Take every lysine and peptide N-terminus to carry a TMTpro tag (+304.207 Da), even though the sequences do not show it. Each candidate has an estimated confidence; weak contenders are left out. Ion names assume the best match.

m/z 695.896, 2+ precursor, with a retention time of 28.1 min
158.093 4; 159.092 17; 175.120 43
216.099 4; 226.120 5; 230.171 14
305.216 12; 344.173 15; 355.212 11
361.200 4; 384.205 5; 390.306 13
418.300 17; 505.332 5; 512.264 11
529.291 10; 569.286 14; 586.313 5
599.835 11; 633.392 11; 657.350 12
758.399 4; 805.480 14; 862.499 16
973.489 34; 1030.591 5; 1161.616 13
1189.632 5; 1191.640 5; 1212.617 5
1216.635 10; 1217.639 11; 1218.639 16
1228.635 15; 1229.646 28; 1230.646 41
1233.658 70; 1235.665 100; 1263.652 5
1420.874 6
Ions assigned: 175.12 [y1 +R] | 361.20 [y2 +W] | 529.29 [y4 +PA] | 586.31 [y5 +G] | 657.35 [y6 +A] | 758.40 [y7 +T] | 973.49 [y9 +SQ] | 418.30 [b1 +L] | 505.33 [b2 +S] | 633.39 [b3 +Q] | 805.48 [b5 +TA] | 862.50 [b6 +G] | 1030.59 [b8 +PA] | 158.09 [y1-NH3] | 344.17 [y2-NH3] | 512.26 [y4-NH3] | 569.29 [y5-NH3] | 390.31 [a1] | 226.12 [internal-AGP] | 159.09 [W immonium] | 305.22 [cleaved tag]
Proposed sequence: LSQTAGPAWR
Match probability: 99%
Other candidates: -
PTMs: only the fixed ones | Bond coverage: 8 of 9 | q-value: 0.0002 | Protein match: Alpha-ketoglutarate-dependent dioxygenase alkB homolog 3 (Alkbh3, Q8K1E6) | Species: Mus musculus | Neutral mass: 1389.777 Da | Order taken from the database: P7-A8

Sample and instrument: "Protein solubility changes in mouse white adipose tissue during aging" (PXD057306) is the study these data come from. Sample: Mus musculus. The study examines how protein solubility (the insoluble proteome) changes in mouse white adipose tissue with aging. Soluble and insoluble tissue fractions were labeled with 18-plex TMT, pooled into one mix, and analyzed as a series of basic pH reverse phase fractions. Conditions of this sample: run type: fraction series; material: white adipose tissue; fraction: basic pH reverse phase fraction 34. The sample was digested using trypsin. Fragmentation: HCD; instrument: Q Exactive HF.